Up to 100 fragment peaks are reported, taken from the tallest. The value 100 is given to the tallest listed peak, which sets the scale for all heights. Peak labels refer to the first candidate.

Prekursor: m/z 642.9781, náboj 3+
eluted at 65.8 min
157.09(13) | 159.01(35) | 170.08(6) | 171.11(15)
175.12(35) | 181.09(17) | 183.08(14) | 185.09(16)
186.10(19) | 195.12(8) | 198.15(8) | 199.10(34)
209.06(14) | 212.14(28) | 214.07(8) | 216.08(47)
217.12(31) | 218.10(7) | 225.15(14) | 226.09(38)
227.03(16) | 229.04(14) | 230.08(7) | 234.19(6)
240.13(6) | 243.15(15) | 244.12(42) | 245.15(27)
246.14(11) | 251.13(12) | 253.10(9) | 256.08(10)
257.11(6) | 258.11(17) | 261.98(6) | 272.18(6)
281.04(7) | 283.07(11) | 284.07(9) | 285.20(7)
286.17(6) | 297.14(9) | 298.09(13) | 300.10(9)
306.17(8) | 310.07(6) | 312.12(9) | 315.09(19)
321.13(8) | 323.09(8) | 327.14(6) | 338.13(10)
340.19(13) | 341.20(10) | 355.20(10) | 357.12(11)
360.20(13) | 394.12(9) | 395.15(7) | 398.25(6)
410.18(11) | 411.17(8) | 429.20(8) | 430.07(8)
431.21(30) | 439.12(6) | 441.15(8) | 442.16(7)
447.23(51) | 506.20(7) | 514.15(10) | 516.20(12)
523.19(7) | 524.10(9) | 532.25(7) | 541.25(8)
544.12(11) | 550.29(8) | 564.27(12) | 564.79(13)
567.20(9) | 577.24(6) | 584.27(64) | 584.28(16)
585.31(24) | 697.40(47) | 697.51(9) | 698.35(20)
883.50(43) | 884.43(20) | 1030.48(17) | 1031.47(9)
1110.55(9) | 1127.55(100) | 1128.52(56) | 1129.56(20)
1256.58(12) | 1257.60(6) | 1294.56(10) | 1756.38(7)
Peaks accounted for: {"157.09": "y1-H2O", "159.01": "imm. W", "175.12": "y1", "216.08": "a2", "226.09": "b2-H2O", "244.12": "b2", "272.18": "b5²⁺", "297.14": "b3-H2O", "298.09": "b3-NH3", "315.09": "b3", "360.20": "y3", "429.20": "b4 or y4-H2O", "447.23": "y4", "516.20": "y8²⁺", "523.19": "b9²⁺", "564.79": "y9²⁺", "567.20": "y5-NH3", "584.27": "y5", "697.40": "y6", "883.50": "y7", "884.43": "y7 iso1", "1030.48": "y8", "1031.47": "y8 iso1", "1110.55": "y9-NH3", "1127.55": "y9", "1128.52": "y9 iso1", "1256.58": "y10", "1257.60": "y10 iso1"}
Candidates, best first:
  NEANNQEPFWLHSGKR 0.99
Modifications: none | Chemical formula: C84H123N27O26 | Calculated monoisotopic mass: 1925.9133 Da | Intensity explained: 48% | Protein: Inorganic triphosphatase (ygiF, P30871) | Protein positions: 418-433 | Species: Escherichia coli | Observed mass: 1925.912 Da

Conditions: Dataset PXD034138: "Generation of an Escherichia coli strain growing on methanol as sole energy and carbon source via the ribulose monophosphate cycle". Sample: Escherichia coli. Recorded for this sample: material: cells. Protease for the digest: trypsin. For these measurements the instrument was Orbitrap Fusion Lumos. Low-resolution MS/MS; allow 0.5 m/z on fragment masses.